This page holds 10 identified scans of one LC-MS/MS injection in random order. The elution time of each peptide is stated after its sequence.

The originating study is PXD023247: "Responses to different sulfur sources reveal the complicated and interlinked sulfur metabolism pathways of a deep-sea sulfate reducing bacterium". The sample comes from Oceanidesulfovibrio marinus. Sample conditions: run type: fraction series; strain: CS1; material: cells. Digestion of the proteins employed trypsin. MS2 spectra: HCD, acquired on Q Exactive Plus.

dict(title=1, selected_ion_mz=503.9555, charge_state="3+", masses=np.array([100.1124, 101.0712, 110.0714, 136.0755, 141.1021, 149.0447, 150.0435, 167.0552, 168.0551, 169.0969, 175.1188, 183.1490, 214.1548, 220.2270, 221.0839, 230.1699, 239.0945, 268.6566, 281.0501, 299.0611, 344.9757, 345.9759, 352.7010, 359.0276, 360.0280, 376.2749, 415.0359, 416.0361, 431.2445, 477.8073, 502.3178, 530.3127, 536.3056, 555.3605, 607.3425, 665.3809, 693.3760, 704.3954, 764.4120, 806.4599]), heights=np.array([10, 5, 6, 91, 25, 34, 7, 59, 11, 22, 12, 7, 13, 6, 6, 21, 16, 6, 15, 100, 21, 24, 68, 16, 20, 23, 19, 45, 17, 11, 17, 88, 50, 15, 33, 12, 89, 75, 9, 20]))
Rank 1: [TMT6plex]-SNVYIPAC[Carbamidomethyl]K[TMT6plex], 99%
Fragment matches: 136.0755 -> Imm-Y; 141.1021 -> internal PA-28; 169.0969 -> internal PA; 230.1699 -> tag ion; 268.6566 -> y2^2; 352.7010 -> y4^2; 376.2749 -> y1; 431.2445 -> b2; 502.3178 -> a3; 530.3127 -> b3; 536.3056 -> y2; 607.3425 -> y3; 665.3809 -> a4; 693.3760 -> b4; 704.3954 -> y4; 806.4599 -> b5
Retention time: 30.1 min

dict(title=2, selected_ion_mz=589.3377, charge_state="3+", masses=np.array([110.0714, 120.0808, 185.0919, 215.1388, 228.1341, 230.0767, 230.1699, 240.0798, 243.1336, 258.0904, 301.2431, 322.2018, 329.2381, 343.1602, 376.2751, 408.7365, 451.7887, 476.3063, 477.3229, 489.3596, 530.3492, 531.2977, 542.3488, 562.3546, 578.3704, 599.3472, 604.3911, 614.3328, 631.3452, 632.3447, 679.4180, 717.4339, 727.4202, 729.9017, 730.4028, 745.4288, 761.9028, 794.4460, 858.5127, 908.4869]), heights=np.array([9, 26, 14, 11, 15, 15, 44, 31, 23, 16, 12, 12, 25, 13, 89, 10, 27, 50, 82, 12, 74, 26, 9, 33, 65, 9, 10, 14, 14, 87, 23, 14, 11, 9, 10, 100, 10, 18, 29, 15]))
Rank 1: [TMT6plex]-SVDTILNDTTTK[TMT6plex], 99%
Fragment matches: 215.1388 -> internal TI; 228.1341 -> internal LN; 230.0767 -> internal ND; 230.1699 -> tag ion; 343.1602 -> internal LND; 376.2751 -> y1; 477.3229 -> y2; 531.2977 -> b3; 578.3704 -> y3; 614.3328 -> b4-18; 632.3447 -> b4; 679.4180 -> y4; 717.4339 -> a5; 727.4202 -> b5-18; 745.4288 -> b5; 794.4460 -> y5; 858.5127 -> b6; 908.4869 -> y6
Retention time: 36.5 min

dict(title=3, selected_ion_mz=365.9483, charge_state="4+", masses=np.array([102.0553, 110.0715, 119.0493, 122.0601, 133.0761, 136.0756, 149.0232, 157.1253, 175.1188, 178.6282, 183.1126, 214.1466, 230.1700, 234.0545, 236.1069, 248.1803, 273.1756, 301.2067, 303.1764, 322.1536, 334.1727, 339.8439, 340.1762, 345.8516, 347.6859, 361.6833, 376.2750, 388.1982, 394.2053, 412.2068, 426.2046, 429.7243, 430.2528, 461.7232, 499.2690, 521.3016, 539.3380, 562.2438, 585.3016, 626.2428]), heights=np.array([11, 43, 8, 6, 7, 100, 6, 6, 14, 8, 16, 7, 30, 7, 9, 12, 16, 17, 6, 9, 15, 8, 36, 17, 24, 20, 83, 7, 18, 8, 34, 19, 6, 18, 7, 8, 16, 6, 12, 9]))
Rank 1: [TMT6plex]-AM[Oxidation]HHEAYK[TMT6plex], 98%
Fragment matches: 102.0553 -> Imm-E; 110.0715 -> Imm-H; 136.0756 -> Imm-Y; 230.1700 -> tag ion; 301.2067 -> b1; 361.6833 -> b4^2; 376.2750 -> y1; 426.2046 -> b5^2; 461.7232 -> b6^2; 521.3016 -> b3-64; 539.3380 -> y2; 585.3016 -> b3
Retention time: 7.7 min

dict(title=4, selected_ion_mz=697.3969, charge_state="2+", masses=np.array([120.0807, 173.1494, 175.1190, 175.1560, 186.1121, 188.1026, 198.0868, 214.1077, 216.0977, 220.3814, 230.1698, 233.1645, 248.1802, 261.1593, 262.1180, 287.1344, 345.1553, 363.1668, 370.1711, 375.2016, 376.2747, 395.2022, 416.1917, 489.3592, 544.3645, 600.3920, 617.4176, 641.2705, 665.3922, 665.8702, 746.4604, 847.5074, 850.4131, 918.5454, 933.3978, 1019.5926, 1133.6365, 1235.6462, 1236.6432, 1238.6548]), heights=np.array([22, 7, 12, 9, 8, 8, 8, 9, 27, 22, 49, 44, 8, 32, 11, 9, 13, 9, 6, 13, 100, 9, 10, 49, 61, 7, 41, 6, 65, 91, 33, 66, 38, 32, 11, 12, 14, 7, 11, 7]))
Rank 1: IFNTATEQIK[TMT6plex], 99%
Fragment matches: 120.0807 -> Imm-F; 188.1026 -> internal NT-28; 198.0868 -> internal NT-18; 216.0977 -> internal NT; 230.1698 -> tag ion; 233.1645 -> a2; 261.1593 -> b2; 262.1180 -> internal FN; 287.1344 -> internal NTA; 345.1553 -> internal FNT-18; 363.1668 -> internal FNT; 375.2016 -> b3; 376.2747 -> y1; 489.3592 -> y2; 600.3920 -> y3-17; 617.4176 -> y3; 746.4604 -> y4; 847.5074 -> y5; 918.5454 -> y6; 1019.5926 -> y7; 1133.6365 -> y8
Retention time: 26.5 min

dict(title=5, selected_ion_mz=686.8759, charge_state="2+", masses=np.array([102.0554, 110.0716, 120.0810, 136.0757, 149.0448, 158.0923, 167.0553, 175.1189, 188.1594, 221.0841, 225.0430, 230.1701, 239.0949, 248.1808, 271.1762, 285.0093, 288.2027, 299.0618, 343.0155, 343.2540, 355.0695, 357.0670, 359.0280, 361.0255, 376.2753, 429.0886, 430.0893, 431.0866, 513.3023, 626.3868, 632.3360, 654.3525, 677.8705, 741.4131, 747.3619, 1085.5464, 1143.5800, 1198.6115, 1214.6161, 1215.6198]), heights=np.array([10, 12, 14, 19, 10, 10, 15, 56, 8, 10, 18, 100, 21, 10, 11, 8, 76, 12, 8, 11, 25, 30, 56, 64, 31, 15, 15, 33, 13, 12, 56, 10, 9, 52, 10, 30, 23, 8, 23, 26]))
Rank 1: [TMT6plex]-PWIDQSELR, 99%
Fragment matches: 102.0554 -> Imm-E; 158.0923 -> y1-17; 175.1189 -> y1; 230.1701 -> tag ion; 271.1762 -> y2-17; 288.2027 -> y2; 513.3023 -> b2; 626.3868 -> b3; 632.3360 -> y5; 677.8705 -> precursor-18^2; 741.4131 -> b4; 747.3619 -> y6; 1085.5464 -> b7
Retention time: 36.7 min

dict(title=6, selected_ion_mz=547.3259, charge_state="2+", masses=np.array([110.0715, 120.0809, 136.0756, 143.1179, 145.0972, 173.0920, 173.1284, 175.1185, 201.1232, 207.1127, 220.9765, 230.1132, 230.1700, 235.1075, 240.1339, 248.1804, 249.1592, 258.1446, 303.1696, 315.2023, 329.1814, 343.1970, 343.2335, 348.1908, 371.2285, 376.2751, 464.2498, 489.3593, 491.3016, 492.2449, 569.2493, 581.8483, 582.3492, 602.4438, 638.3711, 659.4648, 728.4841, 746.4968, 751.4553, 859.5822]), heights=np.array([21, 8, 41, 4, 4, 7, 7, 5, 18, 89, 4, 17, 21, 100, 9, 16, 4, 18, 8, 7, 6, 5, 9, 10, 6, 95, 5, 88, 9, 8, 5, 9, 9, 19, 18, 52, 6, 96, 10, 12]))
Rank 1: TAGLLFDK[TMT6plex], 99%
Fragment matches: 120.0809 -> Imm-F; 145.0972 -> a2; 173.0920 -> b2; 230.1132 -> b3; 230.1700 -> tag ion; 315.2023 -> a4; 343.1970 -> b4; 376.2751 -> y1; 491.3016 -> y2; 638.3711 -> y3; 751.4553 -> y4
Retention time: 36.4 min

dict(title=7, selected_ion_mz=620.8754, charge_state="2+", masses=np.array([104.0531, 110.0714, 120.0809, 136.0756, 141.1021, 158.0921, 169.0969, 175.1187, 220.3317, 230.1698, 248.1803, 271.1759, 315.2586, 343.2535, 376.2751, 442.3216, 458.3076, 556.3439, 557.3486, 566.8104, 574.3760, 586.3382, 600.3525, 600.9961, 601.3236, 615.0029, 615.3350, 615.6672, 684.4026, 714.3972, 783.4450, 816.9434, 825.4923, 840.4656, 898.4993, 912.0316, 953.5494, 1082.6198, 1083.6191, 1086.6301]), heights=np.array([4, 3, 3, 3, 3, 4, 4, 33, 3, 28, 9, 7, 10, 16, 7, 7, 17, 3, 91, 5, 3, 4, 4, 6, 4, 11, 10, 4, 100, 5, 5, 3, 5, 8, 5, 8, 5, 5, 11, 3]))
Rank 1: [TMT6plex]-IVDPEGILR, 99%
Fragment matches: 158.0921 -> y1-17; 175.1187 -> y1; 230.1698 -> tag ion; 271.1759 -> y2-17; 315.2586 -> a1; 343.2535 -> b1; 442.3216 -> b2; 458.3076 -> y4; 557.3486 -> b3; 684.4026 -> y6; 783.4450 -> b5; 840.4656 -> b6; 898.4993 -> y8; 953.5494 -> b7
Retention time: 42.4 min

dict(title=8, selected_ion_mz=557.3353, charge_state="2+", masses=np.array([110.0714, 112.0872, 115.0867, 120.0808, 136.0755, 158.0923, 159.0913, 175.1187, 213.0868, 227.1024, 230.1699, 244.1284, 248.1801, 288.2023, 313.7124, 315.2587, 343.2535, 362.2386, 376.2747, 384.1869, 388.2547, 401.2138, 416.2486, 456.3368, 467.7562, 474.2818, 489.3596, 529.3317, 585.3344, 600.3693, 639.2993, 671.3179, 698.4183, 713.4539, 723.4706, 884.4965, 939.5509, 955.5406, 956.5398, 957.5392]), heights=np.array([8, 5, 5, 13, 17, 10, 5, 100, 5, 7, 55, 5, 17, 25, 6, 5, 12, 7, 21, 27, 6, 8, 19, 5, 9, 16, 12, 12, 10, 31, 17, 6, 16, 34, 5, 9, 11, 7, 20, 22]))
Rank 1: [TMT6plex]-WLALPER, 95%
Fragment matches: 112.0872 -> Imm-R-17; 158.0923 -> y1-17; 159.0913 -> Imm-W; 175.1187 -> y1; 227.1024 -> internal PE; 230.1699 -> tag ion; 384.1869 -> y3-17; 388.2547 -> a1; 401.2138 -> y3; 416.2486 -> b1; 529.3317 -> b2; 585.3344 -> y5; 600.3693 -> b3; 698.4183 -> y6; 713.4539 -> b4; 939.5509 -> b6
Retention time: 42.5 min

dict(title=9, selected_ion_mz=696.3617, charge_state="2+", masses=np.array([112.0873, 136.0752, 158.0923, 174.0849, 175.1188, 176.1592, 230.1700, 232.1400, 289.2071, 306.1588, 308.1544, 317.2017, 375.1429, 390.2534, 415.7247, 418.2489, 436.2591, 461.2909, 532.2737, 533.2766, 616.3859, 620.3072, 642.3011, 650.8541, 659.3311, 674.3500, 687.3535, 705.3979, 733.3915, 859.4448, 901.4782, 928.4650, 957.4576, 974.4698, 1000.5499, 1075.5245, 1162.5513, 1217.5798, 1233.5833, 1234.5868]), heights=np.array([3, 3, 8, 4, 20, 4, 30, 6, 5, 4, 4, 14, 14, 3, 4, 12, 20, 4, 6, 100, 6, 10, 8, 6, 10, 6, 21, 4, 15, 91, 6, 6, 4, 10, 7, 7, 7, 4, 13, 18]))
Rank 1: [TMT6plex]-STN[Deamidated]SLPAVC[Carbamidomethyl]GR, 99%
Fragment matches: 112.0873 -> Imm-R-17; 158.0923 -> y1-17; 175.1188 -> y1; 230.1700 -> tag ion; 232.1400 -> y2; 289.2071 -> a1; 317.2017 -> b1; 375.1429 -> y3-17; 390.2534 -> a2; 418.2489 -> b2; 533.2766 -> b3; 620.3072 -> b4; 642.3011 -> y6-17; 659.3311 -> y6; 687.3535 -> precursor-18^2; 705.3979 -> a5; 733.3915 -> b5; 859.4448 -> y8; 901.4782 -> b7; 974.4698 -> y9; 1000.5499 -> b8; 1075.5245 -> y10
Retention time: 21.5 min

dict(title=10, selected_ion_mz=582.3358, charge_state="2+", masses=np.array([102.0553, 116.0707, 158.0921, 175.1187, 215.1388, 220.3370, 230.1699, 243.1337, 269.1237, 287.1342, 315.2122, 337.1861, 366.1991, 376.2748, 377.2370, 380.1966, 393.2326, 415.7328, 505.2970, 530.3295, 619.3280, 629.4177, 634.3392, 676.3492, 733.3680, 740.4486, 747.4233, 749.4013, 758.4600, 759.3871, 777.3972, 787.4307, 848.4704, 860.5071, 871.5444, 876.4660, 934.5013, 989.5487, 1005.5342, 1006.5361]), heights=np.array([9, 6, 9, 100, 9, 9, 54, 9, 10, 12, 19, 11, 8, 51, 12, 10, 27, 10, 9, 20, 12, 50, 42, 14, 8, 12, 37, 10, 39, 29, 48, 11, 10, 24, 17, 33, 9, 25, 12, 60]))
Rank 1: [TMT6plex]-FQELLER, 99%
Fragment matches: 102.0553 -> Imm-E; 158.0921 -> y1-17; 175.1187 -> y1; 230.1699 -> tag ion; 287.1342 -> y2-17; 377.2370 -> b1; 505.2970 -> b2; 530.3295 -> y4; 634.3392 -> b3; 747.4233 -> b4; 787.4307 -> y6; 860.5071 -> b5; 989.5487 -> b6
Retention time: 39.2 min